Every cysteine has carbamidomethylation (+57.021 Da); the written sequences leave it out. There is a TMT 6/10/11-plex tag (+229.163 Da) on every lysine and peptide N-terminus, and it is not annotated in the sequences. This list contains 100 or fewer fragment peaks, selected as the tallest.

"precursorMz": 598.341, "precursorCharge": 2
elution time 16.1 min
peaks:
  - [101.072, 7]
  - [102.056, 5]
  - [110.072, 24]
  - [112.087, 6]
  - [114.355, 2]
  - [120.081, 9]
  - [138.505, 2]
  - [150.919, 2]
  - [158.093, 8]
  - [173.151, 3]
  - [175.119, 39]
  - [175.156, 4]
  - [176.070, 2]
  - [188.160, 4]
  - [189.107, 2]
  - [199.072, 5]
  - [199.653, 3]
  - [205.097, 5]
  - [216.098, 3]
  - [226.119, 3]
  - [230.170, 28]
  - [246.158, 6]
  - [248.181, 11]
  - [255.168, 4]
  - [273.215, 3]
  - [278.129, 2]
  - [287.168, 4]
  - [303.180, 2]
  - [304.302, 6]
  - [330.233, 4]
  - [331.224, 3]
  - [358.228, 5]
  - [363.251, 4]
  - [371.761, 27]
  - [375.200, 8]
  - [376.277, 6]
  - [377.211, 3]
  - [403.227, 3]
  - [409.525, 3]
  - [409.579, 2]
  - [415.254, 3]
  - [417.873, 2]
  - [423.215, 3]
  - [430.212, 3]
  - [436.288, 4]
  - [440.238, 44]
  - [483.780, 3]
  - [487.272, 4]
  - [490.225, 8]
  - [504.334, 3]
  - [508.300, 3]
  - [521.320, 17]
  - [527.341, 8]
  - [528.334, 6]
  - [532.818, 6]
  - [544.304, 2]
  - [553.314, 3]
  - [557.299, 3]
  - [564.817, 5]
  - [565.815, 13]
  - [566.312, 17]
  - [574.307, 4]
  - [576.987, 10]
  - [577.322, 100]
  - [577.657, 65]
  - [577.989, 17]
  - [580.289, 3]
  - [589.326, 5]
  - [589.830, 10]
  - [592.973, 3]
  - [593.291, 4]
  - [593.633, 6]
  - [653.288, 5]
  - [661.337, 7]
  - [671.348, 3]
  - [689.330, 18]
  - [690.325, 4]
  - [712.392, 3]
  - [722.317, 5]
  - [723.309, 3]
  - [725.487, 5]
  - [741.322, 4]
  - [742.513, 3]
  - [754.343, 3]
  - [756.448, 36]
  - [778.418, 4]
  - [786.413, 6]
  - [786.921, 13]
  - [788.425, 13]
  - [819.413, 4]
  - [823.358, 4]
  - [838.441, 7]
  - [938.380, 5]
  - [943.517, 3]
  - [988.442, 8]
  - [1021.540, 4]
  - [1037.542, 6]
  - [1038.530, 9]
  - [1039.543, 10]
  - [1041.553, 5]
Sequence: QGLLDHQR
How sure: strong
Alternatives: none in contention
Modified residues: only the fixed ones; Monoisotopic mass: 1194.6672 Da; Bonds covered: 6 of 7; Order not shown by the fragments: L4-D5
Fragment matches:
y1+ 175.119
y2+ 303.180
y3+ 440.238
y7+ 838.441
b1+ 358.228
b2+ 415.254
b3+ 528.334
b5+ 756.448
y1-NH3+ 158.093
y3-NH3+ 423.215
a1+ 330.233
prec-H2O++ 589.326
prec-NH3++ 589.830
immonium Q 101.072
immonium H 110.072
immonium R-NH3 112.087
tag ion 230.170

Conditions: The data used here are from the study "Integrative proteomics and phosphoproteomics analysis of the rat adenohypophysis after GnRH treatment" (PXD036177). The biological material was derived from Rattus norvegicus. Sample details: material: adenohypophysis; multiplexed conditions: negative control and GnRH (gonadorelin) treated. Enzyme: trypsin. Fragment spectra were generated by HCD and measured on Q Exactive HF.